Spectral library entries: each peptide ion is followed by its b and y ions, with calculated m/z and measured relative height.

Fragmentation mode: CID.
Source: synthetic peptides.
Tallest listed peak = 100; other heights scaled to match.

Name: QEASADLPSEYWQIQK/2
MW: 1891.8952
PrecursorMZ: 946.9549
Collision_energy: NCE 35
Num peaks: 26
329.146 1 b3
388.255 2 y3
516.314 3 y4
602.242 4 b6
646.338 2 y10++
702.393 7 y5
703.851 3 y11++
715.326 10 b7
818.404 3 y14++
865.457 9 y6
882.926 3 y15++
899.411 1 b9
994.499 3 y7
1028.453 2 b10
1081.531 3 y8
1178.584 100 y9
1191.516 2 b11
1291.668 16 y10
1377.596 2 b12
1406.695 8 y11
1477.732 4 y12
1505.654 2 b13
1564.764 3 y13
1618.738 2 b14
1635.801 3 y14
1746.797 2 b15

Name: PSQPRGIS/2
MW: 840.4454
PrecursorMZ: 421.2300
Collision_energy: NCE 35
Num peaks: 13
185.092 16 b2
283.656 2 b5++
312.167 2 b6++
313.151 19 b3
329.188 2 y6++
368.709 41 b7++
372.704 2 y7++
432.257 2 y4
529.309 100 y5
566.305 3 b5
657.368 46 y6
736.410 8 b7
744.400 34 y7

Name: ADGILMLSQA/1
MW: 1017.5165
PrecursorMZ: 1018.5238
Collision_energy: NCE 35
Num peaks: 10
357.177 1 b4
470.261 11 b5
549.270 12 y5
601.301 24 b6
662.354 9 y6
714.385 83 b7
775.438 4 y7
801.417 35 b8
832.460 12 y8
929.476 100 b9

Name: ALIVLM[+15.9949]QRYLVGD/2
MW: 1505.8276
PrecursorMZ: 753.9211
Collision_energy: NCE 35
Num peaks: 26
290.135 7 y3
298.213 2 b3
397.281 4 b4
403.219 2 y4
425.725 2 y7++
471.284 6 b8++
499.242 2 y8++
510.365 20 b5
552.815 28 b9++
566.282 12 y5
605.318 4 y10++
609.357 54 b10++
657.400 6 b6
658.892 100 b11++
661.860 5 y11++
687.402 38 b12++
718.403 8 y12++
722.383 27 y6
785.459 4 b7
850.442 5 y7
941.560 9 b8
997.477 6 y8
1104.623 11 b9
1110.561 4 y9
1209.630 3 y10
1217.708 27 b10

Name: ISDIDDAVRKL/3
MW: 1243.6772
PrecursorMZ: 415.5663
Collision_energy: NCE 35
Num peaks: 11
201.123 9 b2
293.705 6 y5++
316.150 1 b3
351.219 5 y6++
408.732 5 y7++
429.234 1 b4
465.274 10 y8++
522.788 100 y9++
557.299 5 b10++
566.304 93 y10++
659.288 1 b6

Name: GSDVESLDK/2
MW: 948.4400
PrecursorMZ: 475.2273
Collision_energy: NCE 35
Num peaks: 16
145.061 6 b2
147.113 4 y1
260.088 21 b3
262.140 16 y2
359.156 36 b4
375.224 7 y3
403.201 14 y7++
446.717 14 y8++
462.256 41 y4
488.199 11 b5
575.231 5 b6
591.298 100 y5
688.315 15 b7
690.367 37 y6
803.342 10 b8
805.394 58 y7

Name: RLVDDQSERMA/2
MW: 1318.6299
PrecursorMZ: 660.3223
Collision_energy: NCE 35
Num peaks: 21
270.192 3 b2
369.261 10 b3
377.197 15 y3
407.706 2 b7++
476.195 2 y8++
484.288 99 b4
506.239 3 y4
525.730 3 y9++
550.278 27 b9++
582.272 14 y10++
593.271 8 y5
599.315 100 b5
615.798 11 b10++
721.330 82 y6
727.373 7 b6
814.405 7 b7
836.357 88 y7
943.448 18 b8
951.384 7 y8
1050.452 5 y9
1163.536 8 y10